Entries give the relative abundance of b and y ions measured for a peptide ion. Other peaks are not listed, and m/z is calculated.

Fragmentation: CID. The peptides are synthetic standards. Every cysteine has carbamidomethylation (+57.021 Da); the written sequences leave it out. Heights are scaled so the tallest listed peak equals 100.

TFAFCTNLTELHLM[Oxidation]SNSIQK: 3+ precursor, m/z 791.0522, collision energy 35
- m/z=952.964 | height=100.00 | ion=y16++
- m/z=872.949 | height=51.56 | ion=y15++
- m/z=708.861 | height=42.90 | ion=y12++
- m/z=822.425 | height=29.13 | ion=y14++
- m/z=774.879 | height=19.76 | ion=b13++
- m/z=658.337 | height=14.54 | ion=y11++
- m/z=728.307 | height=11.02 | ion=b6
- m/z=320.160 | height=10.98 | ion=b3
- m/z=1073.541 | height=10.39 | ion=y9
- m/z=249.123 | height=10.11 | ion=b2
- m/z=627.260 | height=9.43 | ion=b5
- m/z=467.229 | height=8.75 | ion=b4
- m/z=823.398 | height=7.98 | ion=y7
- m/z=718.337 | height=7.74 | ion=b12++
- m/z=676.362 | height=7.73 | ion=y6
- m/z=1056.482 | height=6.99 | ion=b9
- m/z=589.330 | height=6.18 | ion=y5
- m/z=848.397 | height=5.75 | ion=b14++
- m/z=948.935 | height=5.66 | ion=b16++
- m/z=537.274 | height=5.17 | ion=y9++
- m/z=955.434 | height=4.68 | ion=b8
- m/z=936.482 | height=4.24 | ion=y8
- m/z=1113.022 | height=4.22 | ion=b19++
- m/z=1435.667 | height=3.49 | ion=b12
- m/z=992.451 | height=3.28 | ion=b17++
- m/z=1135.551 | height=3.18 | ion=y19++
- m/z=1298.609 | height=2.15 | ion=b11
- m/z=1185.525 | height=2.00 | ion=b10
- m/z=1186.625 | height=1.75 | ion=y10
- m/z=275.171 | height=1.36 | ion=y2
- m/z=475.287 | height=1.20 | ion=y4
- m/z=1315.667 | height=0.80 | ion=y11
- m/z=1416.715 | height=0.62 | ion=y12
- m/z=412.203 | height=0.56 | ion=y7++
- m/z=1904.920 | height=0.37 | ion=y16

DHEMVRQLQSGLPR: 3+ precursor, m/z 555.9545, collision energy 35
- m/z=707.385 | height=100.00 | ion=y12++
- m/z=642.864 | height=42.24 | ion=y11++
- m/z=253.093 | height=20.12 | ion=b2
- m/z=529.309 | height=16.13 | ion=y5
- m/z=527.809 | height=14.40 | ion=y9++
- m/z=657.368 | height=9.23 | ion=y6
- m/z=382.136 | height=9.07 | ion=b3
- m/z=577.344 | height=8.69 | ion=y10++
- m/z=505.248 | height=8.59 | ion=b8++
- m/z=569.277 | height=8.09 | ion=b9++
- m/z=448.706 | height=5.80 | ion=b7++
- m/z=442.277 | height=5.36 | ion=y4
- m/z=612.245 | height=4.12 | ion=b5
- m/z=612.793 | height=4.12 | ion=b10++
- m/z=513.176 | height=3.77 | ion=b4
- m/z=384.677 | height=2.82 | ion=b6++
- m/z=385.256 | height=2.82 | ion=y3
- m/z=641.304 | height=2.43 | ion=b11++
- m/z=272.172 | height=1.70 | ion=y2
- m/z=898.510 | height=1.69 | ion=y8
- m/z=770.452 | height=1.65 | ion=y7
- m/z=768.346 | height=0.96 | ion=b6
- m/z=697.846 | height=0.93 | ion=b12++
- m/z=1009.488 | height=0.89 | ion=b8
- m/z=896.404 | height=0.76 | ion=b7
- m/z=329.188 | height=0.63 | ion=y6++
- m/z=746.372 | height=0.47 | ion=b13++
- m/z=175.119 | height=0.42 | ion=y1
- m/z=775.915 | height=0.33 | ion=y13++
- m/z=1137.547 | height=0.19 | ion=b9
- m/z=193.132 | height=0.13 | ion=y3++
- m/z=265.158 | height=0.13 | ion=y5++
- m/z=257.092 | height=0.11 | ion=b4++
- m/z=191.572 | height=0.07 | ion=b3++
- m/z=221.642 | height=0.05 | ion=y4++

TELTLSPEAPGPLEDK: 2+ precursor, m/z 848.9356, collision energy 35
- m/z=1052.526 | height=100.00 | ion=y10
- m/z=1139.558 | height=70.02 | ion=y11
- m/z=755.393 | height=46.56 | ion=y7
- m/z=645.345 | height=16.54 | ion=b6
- m/z=942.478 | height=15.87 | ion=b9
- m/z=826.430 | height=11.30 | ion=y8
- m/z=1252.642 | height=10.52 | ion=y12
- m/z=733.891 | height=9.52 | ion=y14++
- m/z=558.313 | height=8.34 | ion=b5
- m/z=1353.690 | height=7.56 | ion=y13
- m/z=445.229 | height=4.74 | ion=b4
- m/z=1435.731 | height=4.09 | ion=b14
- m/z=344.182 | height=2.93 | ion=b3
- m/z=1306.689 | height=2.72 | ion=b13
- m/z=677.348 | height=2.45 | ion=y13++
- m/z=871.441 | height=2.35 | ion=b8
- m/z=601.319 | height=2.26 | ion=y5
- m/z=955.473 | height=1.87 | ion=y9
- m/z=1096.552 | height=1.74 | ion=b11
- m/z=478.240 | height=1.32 | ion=y9++
- m/z=391.182 | height=1.29 | ion=y3
- m/z=1550.758 | height=1.24 | ion=b15
- m/z=1466.774 | height=1.17 | ion=y14
- m/z=526.767 | height=0.98 | ion=y10++
- m/z=658.341 | height=0.88 | ion=y6
- m/z=570.283 | height=0.85 | ion=y11++
- m/z=504.266 | height=0.83 | ion=y4
- m/z=262.140 | height=0.78 | ion=y2
- m/z=742.398 | height=0.60 | ion=b7
- m/z=1039.531 | height=0.42 | ion=b10
- m/z=1193.605 | height=0.23 | ion=b12
- m/z=798.412 | height=0.13 | ion=y15++

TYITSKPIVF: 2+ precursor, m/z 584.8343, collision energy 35
- m/z=904.514 | height=100.00 | ion=b8
- m/z=904.550 | height=100.00 | ion=y8
- m/z=791.430 | height=74.37 | ion=b7
- m/z=791.466 | height=74.37 | ion=y7
- m/z=1003.582 | height=70.90 | ion=b9
- m/z=265.118 | height=63.57 | ion=b2
- m/z=265.155 | height=63.57 | ion=y2
- m/z=502.295 | height=25.56 | ion=b9++
- m/z=690.419 | height=25.20 | ion=y6
- m/z=378.202 | height=25.15 | ion=b3
- m/z=378.239 | height=25.15 | ion=y3
- m/z=479.250 | height=15.94 | ion=b4
- m/z=475.292 | height=15.23 | ion=y4
- m/z=566.282 | height=14.55 | ion=b5
- m/z=603.386 | height=11.01 | ion=y5
- m/z=452.761 | height=10.55 | ion=b8++
- m/z=452.779 | height=10.55 | ion=y8++
- m/z=694.377 | height=9.70 | ion=b6
- m/z=166.086 | height=4.57 | ion=y1
- m/z=534.310 | height=1.76 | ion=y9++
- m/z=396.219 | height=0.27 | ion=b7++
- m/z=396.237 | height=0.27 | ion=y7++
- m/z=1067.614 | height=0.12 | ion=y9
- m/z=302.197 | height=0.08 | ion=y5++

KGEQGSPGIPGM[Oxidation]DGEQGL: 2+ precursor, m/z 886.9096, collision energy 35
- m/z=854.437 | height=100.00 | ion=b9
- m/z=919.383 | height=98.58 | ion=y9
- m/z=1186.541 | height=15.91 | ion=y12
- m/z=587.278 | height=10.21 | ion=b6
- m/z=821.362 | height=6.12 | ion=b17++
- m/z=792.852 | height=6.02 | ion=b16++
- m/z=1456.637 | height=2.55 | ion=b15
- m/z=1155.546 | height=2.28 | ion=b12
- m/z=822.330 | height=2.25 | ion=y8
- m/z=1270.573 | height=1.37 | ion=b13
- m/z=741.353 | height=1.09 | ion=b8
- m/z=1032.467 | height=1.06 | ion=y10
- m/z=618.273 | height=1.03 | ion=y6
- m/z=1330.594 | height=0.98 | ion=y14
- m/z=1273.573 | height=0.81 | ion=y13
- m/z=951.489 | height=0.80 | ion=b10
- m/z=503.246 | height=0.79 | ion=y5
- m/z=1008.511 | height=0.76 | ion=b11
- m/z=317.182 | height=0.74 | ion=y3
- m/z=684.331 | height=0.60 | ion=b7
- m/z=765.308 | height=0.54 | ion=y7
- m/z=1327.595 | height=0.53 | ion=b14
- m/z=1089.488 | height=0.52 | ion=y11
- m/z=728.822 | height=0.40 | ion=b15++
- m/z=443.225 | height=0.39 | ion=b4
- m/z=1458.653 | height=0.37 | ion=y15
- m/z=500.246 | height=0.33 | ion=b5
- m/z=315.166 | height=0.32 | ion=b3
- m/z=446.225 | height=0.14 | ion=y4
- m/z=476.248 | height=0.12 | ion=b10++
- m/z=664.301 | height=0.10 | ion=b14++
- m/z=1644.717 | height=0.05 | ion=y17
- m/z=504.759 | height=0.04 | ion=b11++
- m/z=1584.696 | height=0.02 | ion=b16
- m/z=578.277 | height=0.01 | ion=b12++

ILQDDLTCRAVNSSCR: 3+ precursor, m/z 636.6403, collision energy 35
- m/z=841.373 | height=100.00 | ion=y14++
- m/z=777.343 | height=36.16 | ion=y13++
- m/z=623.257 | height=15.56 | ion=y5
- m/z=897.915 | height=12.11 | ion=y15++
- m/z=605.774 | height=9.16 | ion=y10++
- m/z=719.830 | height=9.03 | ion=y12++
- m/z=555.251 | height=8.59 | ion=y9++
- m/z=662.316 | height=7.17 | ion=y11++
- m/z=593.798 | height=7.08 | ion=b10++
- m/z=227.175 | height=5.67 | ion=b2
- m/z=509.214 | height=3.24 | ion=y4
- m/z=722.325 | height=3.10 | ion=y6
- m/z=558.279 | height=3.07 | ion=b9++
- m/z=585.288 | height=2.66 | ion=b5
- m/z=700.354 | height=2.18 | ion=b12++
- m/z=355.234 | height=2.14 | ion=b3
- m/z=475.235 | height=1.96 | ion=y8++
- m/z=793.362 | height=1.72 | ion=y7
- m/z=470.261 | height=1.48 | ion=b4
- m/z=422.182 | height=1.39 | ion=y3
- m/z=643.332 | height=1.23 | ion=b11++
- m/z=698.372 | height=1.18 | ion=b6
- m/z=743.870 | height=0.86 | ion=b13++
- m/z=799.420 | height=0.63 | ion=b7
- m/z=1186.589 | height=0.54 | ion=b10
- m/z=787.386 | height=0.48 | ion=b14++
- m/z=867.401 | height=0.42 | ion=b15++
- m/z=312.132 | height=0.40 | ion=y5++
- m/z=361.666 | height=0.38 | ion=y6++
- m/z=1285.657 | height=0.35 | ion=b11
- m/z=959.450 | height=0.29 | ion=b8
- m/z=949.463 | height=0.28 | ion=y8
- m/z=1115.551 | height=0.18 | ion=b9
- m/z=397.185 | height=0.17 | ion=y7++
- m/z=211.594 | height=0.10 | ion=y3++
- m/z=1109.494 | height=0.07 | ion=y9
- m/z=255.110 | height=0.05 | ion=y4++
- m/z=335.150 | height=0.03 | ion=y2

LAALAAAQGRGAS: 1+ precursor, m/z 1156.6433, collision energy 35
- m/z=1051.601 | height=100.00 | ion=b12
- m/z=923.542 | height=49.15 | ion=b10
- m/z=980.564 | height=30.83 | ion=b11
- m/z=511.324 | height=7.71 | ion=b6
- m/z=582.361 | height=6.15 | ion=b7
- m/z=710.420 | height=5.59 | ion=b8
- m/z=972.522 | height=5.46 | ion=y11
- m/z=767.441 | height=5.24 | ion=b9
- m/z=717.364 | height=5.01 | ion=y8
- m/z=901.485 | height=4.74 | ion=y10
- m/z=788.401 | height=4.62 | ion=y9
- m/z=440.287 | height=3.84 | ion=b5
- m/z=646.327 | height=3.63 | ion=y7
- m/z=447.231 | height=3.11 | ion=y5
- m/z=575.290 | height=2.74 | ion=y6
- m/z=1043.559 | height=1.77 | ion=y12
- m/z=390.210 | height=0.44 | ion=y4
- m/z=369.250 | height=0.24 | ion=b4

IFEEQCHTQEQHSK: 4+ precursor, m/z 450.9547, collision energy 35
- m/z=706.305 | height=100.00 | ion=y11++
- m/z=261.160 | height=76.42 | ion=b2
- m/z=577.754 | height=45.14 | ion=y9++
- m/z=234.145 | height=32.52 | ion=y2
- m/z=641.783 | height=27.51 | ion=y10++
- m/z=428.191 | height=20.42 | ion=y10+++
- m/z=770.826 | height=19.84 | ion=y12++
- m/z=471.205 | height=16.54 | ion=y11+++
- m/z=497.739 | height=14.82 | ion=y8++
- m/z=552.235 | height=13.94 | ion=b13+++
- m/z=371.204 | height=13.79 | ion=y3
- m/z=429.209 | height=12.70 | ion=y7++
- m/z=250.135 | height=10.65 | ion=y4++
- m/z=651.775 | height=9.74 | ion=b10++
- m/z=628.305 | height=8.51 | ion=y5
- m/z=186.106 | height=6.68 | ion=y3++
- m/z=390.202 | height=6.65 | ion=b3
- m/z=499.262 | height=5.24 | ion=y4
- m/z=523.224 | height=4.37 | ion=b8++
- m/z=523.225 | height=4.37 | ion=b12+++
- m/z=587.253 | height=3.86 | ion=b9++
- m/z=519.245 | height=3.34 | ion=b4
- m/z=378.685 | height=2.68 | ion=y6++
- m/z=314.656 | height=2.48 | ion=y5++
- m/z=756.363 | height=1.71 | ion=y6
- m/z=647.304 | height=1.45 | ion=b5
- m/z=857.411 | height=1.44 | ion=y7
- m/z=147.113 | height=1.37 | ion=y1
- m/z=472.700 | height=0.78 | ion=b7++
- m/z=784.333 | height=0.74 | ion=b12++
- m/z=167.092 | height=0.69 | ion=y4+++
- m/z=715.804 | height=0.50 | ion=b11++
- m/z=286.475 | height=0.41 | ion=y7+++
- m/z=994.470 | height=0.33 | ion=y8
- m/z=944.393 | height=0.19 | ion=b7
- m/z=807.334 | height=0.18 | ion=b6
- m/z=844.360 | height=0.09 | ion=y13++
- m/z=1173.499 | height=0.07 | ion=b9

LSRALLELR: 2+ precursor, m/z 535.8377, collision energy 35
- m/z=783.472 | height=100.00 | ion=b7
- m/z=288.203 | height=90.53 | ion=y2
- m/z=714.451 | height=15.52 | ion=y6
- m/z=175.119 | height=10.27 | ion=y1
- m/z=654.430 | height=9.90 | ion=b6
- m/z=896.556 | height=9.59 | ion=b8
- m/z=271.176 | height=7.80 | ion=b5++
- m/z=643.414 | height=5.78 | ion=y5
- m/z=357.224 | height=5.07 | ion=b3
- m/z=435.780 | height=3.55 | ion=y7++
- m/z=479.296 | height=2.95 | ion=y8++
- m/z=530.330 | height=2.84 | ion=y4
- m/z=417.246 | height=2.74 | ion=y3
- m/z=541.346 | height=2.20 | ion=b5
- m/z=428.262 | height=2.13 | ion=b4
- m/z=201.123 | height=0.68 | ion=b2
- m/z=448.782 | height=0.62 | ion=b8++
- m/z=322.211 | height=0.58 | ion=y5++
- m/z=392.240 | height=0.28 | ion=b7++
- m/z=327.719 | height=0.20 | ion=b6++
- m/z=870.552 | height=0.17 | ion=y7

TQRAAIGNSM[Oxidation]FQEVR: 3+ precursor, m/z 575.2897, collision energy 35
- m/z=678.357 | height=100.00 | ion=y5
- m/z=542.248 | height=86.91 | ion=y9++
- m/z=531.289 | height=86.04 | ion=y4
- m/z=641.373 | height=75.63 | ion=b6
- m/z=775.375 | height=63.82 | ion=b14++
- m/z=403.230 | height=60.55 | ion=y3
- m/z=725.841 | height=51.51 | ion=b13++
- m/z=274.187 | height=48.85 | ion=y2
- m/z=812.437 | height=42.07 | ion=b8
- m/z=456.716 | height=41.48 | ion=y7++
- m/z=825.392 | height=39.48 | ion=y6
- m/z=528.289 | height=37.28 | ion=b5
- m/z=661.320 | height=30.22 | ion=b12++
- m/z=698.394 | height=30.15 | ion=b7
- m/z=598.790 | height=29.93 | ion=y10++
- m/z=597.290 | height=25.44 | ion=b11++
- m/z=413.200 | height=22.85 | ion=y6++
- m/z=912.424 | height=20.39 | ion=y7
- m/z=513.737 | height=20.30 | ion=y8++
- m/z=450.238 | height=20.14 | ion=b9++
- m/z=747.878 | height=19.81 | ion=y13++
- m/z=457.252 | height=19.30 | ion=b4
- m/z=175.119 | height=14.90 | ion=y1
- m/z=339.682 | height=14.23 | ion=y5++
- m/z=899.469 | height=10.16 | ion=b9
- m/z=386.215 | height=9.59 | ion=b3
- m/z=669.827 | height=9.30 | ion=y12++
- m/z=406.722 | height=8.94 | ion=b8++
- m/z=321.190 | height=8.79 | ion=b6++
- m/z=1046.505 | height=6.78 | ion=b10
- m/z=1083.489 | height=6.65 | ion=y9
- m/z=634.309 | height=5.53 | ion=y11++
- m/z=230.114 | height=5.26 | ion=b2
- m/z=266.148 | height=3.98 | ion=y4++
- m/z=1026.467 | height=3.96 | ion=y8
- m/z=811.907 | height=3.74 | ion=y14++
- m/z=264.648 | height=2.44 | ion=b5++
- m/z=1193.573 | height=1.39 | ion=b11
- m/z=202.119 | height=0.83 | ion=y3++
- m/z=229.130 | height=0.76 | ion=b4++
- m/z=1450.674 | height=0.18 | ion=b13
- m/z=1196.573 | height=0.17 | ion=y10
- m/z=1321.632 | height=0.16 | ion=b12
- m/z=193.611 | height=0.10 | ion=b3++

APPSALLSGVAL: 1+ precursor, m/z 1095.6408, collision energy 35
- m/z=893.509 | height=100.00 | ion=b10
- m/z=964.546 | height=57.03 | ion=b11
- m/z=650.387 | height=17.38 | ion=b7
- m/z=794.441 | height=13.99 | ion=b9
- m/z=737.419 | height=11.93 | ion=b8
- m/z=537.303 | height=7.04 | ion=b6
- m/z=927.551 | height=5.86 | ion=y10
- m/z=559.345 | height=2.67 | ion=y6
- m/z=1024.604 | height=1.72 | ion=y11
- m/z=672.429 | height=1.44 | ion=y7
- m/z=424.219 | height=1.09 | ion=b5
- m/z=353.182 | height=1.03 | ion=b4
- m/z=446.261 | height=0.80 | ion=y5
- m/z=830.498 | height=0.63 | ion=y9

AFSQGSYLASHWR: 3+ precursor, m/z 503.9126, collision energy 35
- m/z=646.313 | height=100.00 | ion=y11++
- m/z=498.257 | height=27.39 | ion=y3
- m/z=219.113 | height=9.62 | ion=b2
- m/z=538.767 | height=9.17 | ion=y9++
- m/z=602.797 | height=6.34 | ion=y10++
- m/z=719.847 | height=1.93 | ion=y12++
- m/z=306.145 | height=1.31 | ion=b3
- m/z=466.741 | height=1.10 | ion=y7++
- m/z=510.257 | height=0.97 | ion=y8++
- m/z=656.326 | height=0.81 | ion=y5
- m/z=585.289 | height=0.69 | ion=y4
- m/z=385.209 | height=0.66 | ion=y6++
- m/z=361.198 | height=0.62 | ion=y2
- m/z=434.203 | height=0.47 | ion=b4
- m/z=175.119 | height=0.36 | ion=y1
- m/z=293.148 | height=0.34 | ion=y4++
- m/z=328.667 | height=0.29 | ion=y5++
- m/z=769.410 | height=0.22 | ion=y6
- m/z=575.270 | height=0.18 | ion=b11++
- m/z=668.309 | height=0.18 | ion=b12++
- m/z=491.225 | height=0.17 | ion=b5
- m/z=181.103 | height=0.14 | ion=y2++
- m/z=854.404 | height=0.13 | ion=b8
- m/z=249.632 | height=0.11 | ion=y3++
- m/z=1076.527 | height=0.10 | ion=y9
- m/z=932.474 | height=0.08 | ion=y7
- m/z=741.320 | height=0.07 | ion=b7
- m/z=578.257 | height=0.07 | ion=b6

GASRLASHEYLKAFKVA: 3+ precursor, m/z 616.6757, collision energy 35
- m/z=830.452 | height=100.00 | ion=b15++
- m/z=455.230 | height=86.67 | ion=b9++
- m/z=536.762 | height=81.08 | ion=b10++
- m/z=593.304 | height=51.76 | ion=b11++
- m/z=766.404 | height=46.90 | ion=b14++
- m/z=390.709 | height=32.61 | ion=b8++
- m/z=692.870 | height=24.03 | ion=b13++
- m/z=535.324 | height=22.92 | ion=y5
- m/z=780.411 | height=22.64 | ion=b8
- m/z=657.352 | height=21.79 | ion=b12++
- m/z=663.419 | height=21.48 | ion=y6
- m/z=816.965 | height=19.42 | ion=y14++
- m/z=939.566 | height=15.63 | ion=y8
- m/z=603.338 | height=14.78 | ion=y10++
- m/z=776.503 | height=13.38 | ion=y7
- m/z=643.352 | height=11.62 | ion=b7
- m/z=470.287 | height=10.88 | ion=y8++
- m/z=909.454 | height=9.89 | ion=b9
- m/z=1068.609 | height=8.32 | ion=y9
- m/z=556.320 | height=7.65 | ion=b6
- m/z=738.914 | height=5.72 | ion=y13++
- m/z=879.986 | height=5.66 | ion=b16++
- m/z=464.287 | height=5.14 | ion=y4
- m/z=189.123 | height=4.92 | ion=y2
- m/z=485.283 | height=4.66 | ion=b5
- m/z=317.218 | height=4.55 | ion=y3
- m/z=860.481 | height=4.38 | ion=y15++
- m/z=1185.601 | height=3.81 | ion=b11
- m/z=1072.517 | height=3.29 | ion=b10
- m/z=682.372 | height=2.80 | ion=y12++
- m/z=646.854 | height=2.73 | ion=y11++
- m/z=243.145 | height=2.62 | ion=b5++
- m/z=388.755 | height=1.86 | ion=y7++
- m/z=372.199 | height=1.85 | ion=b4
- m/z=332.213 | height=1.70 | ion=y6++
- m/z=268.166 | height=0.72 | ion=y5++
- m/z=232.647 | height=0.39 | ion=y4++
- m/z=278.664 | height=0.38 | ion=b6++
- m/z=1384.733 | height=0.37 | ion=b13
- m/z=1313.696 | height=0.33 | ion=b12
- m/z=216.098 | height=0.23 | ion=b3
- m/z=1205.668 | height=0.14 | ion=y10